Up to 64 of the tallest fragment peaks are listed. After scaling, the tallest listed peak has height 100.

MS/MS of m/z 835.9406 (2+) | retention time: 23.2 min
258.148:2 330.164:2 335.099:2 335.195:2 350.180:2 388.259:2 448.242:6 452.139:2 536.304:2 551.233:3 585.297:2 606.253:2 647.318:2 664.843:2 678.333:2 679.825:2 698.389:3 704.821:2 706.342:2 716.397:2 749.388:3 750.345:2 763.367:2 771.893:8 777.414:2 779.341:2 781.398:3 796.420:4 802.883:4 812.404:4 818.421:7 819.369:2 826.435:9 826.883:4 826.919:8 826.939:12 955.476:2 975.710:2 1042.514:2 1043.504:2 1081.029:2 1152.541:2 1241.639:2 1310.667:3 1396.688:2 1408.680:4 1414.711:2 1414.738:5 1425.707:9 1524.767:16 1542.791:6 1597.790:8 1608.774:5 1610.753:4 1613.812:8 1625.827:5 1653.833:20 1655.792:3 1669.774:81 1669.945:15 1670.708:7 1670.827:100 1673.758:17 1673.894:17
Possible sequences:
1. KQTGTISQ(deam)QLHSDVK - 80%
2. KQTGTISQQ(deam)LHSDVK - 20%
Protein match: Lipoprotein (D1632_13195, A0A3M7L8L6) | Residues: 307-321
What each peak is, taking the likeliest candidate:
330.164  internal ISQ(deam)
350.180  b7-17^2+
448.242  y4
585.297  y5
647.318  b12-17^2+
698.389  y6
716.397  b7
763.367  y14-17^2+
771.893  y14^2+
826.435  y7
826.939  precursor-18^2+
955.476  y8
1042.514  y9
1310.667  b12
1396.688  y13-18
1408.680  b13-17
1414.711  y13
1425.707  b13
1524.767  b14
1542.791  y14

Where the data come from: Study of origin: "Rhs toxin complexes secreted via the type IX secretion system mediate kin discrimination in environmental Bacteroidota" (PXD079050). The sample analysed here came from Chryseobacterium nematophagum. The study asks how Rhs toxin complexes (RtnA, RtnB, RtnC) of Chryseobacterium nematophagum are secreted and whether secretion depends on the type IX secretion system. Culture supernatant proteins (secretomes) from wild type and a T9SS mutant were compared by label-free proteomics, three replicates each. The sample: material: culture supernatant (secreted proteins); genotype: wild type; time: overnight culture; extract: TCA precipitation. Protease for the digest: trypsin. Analysis was carried out on timsTOF HT.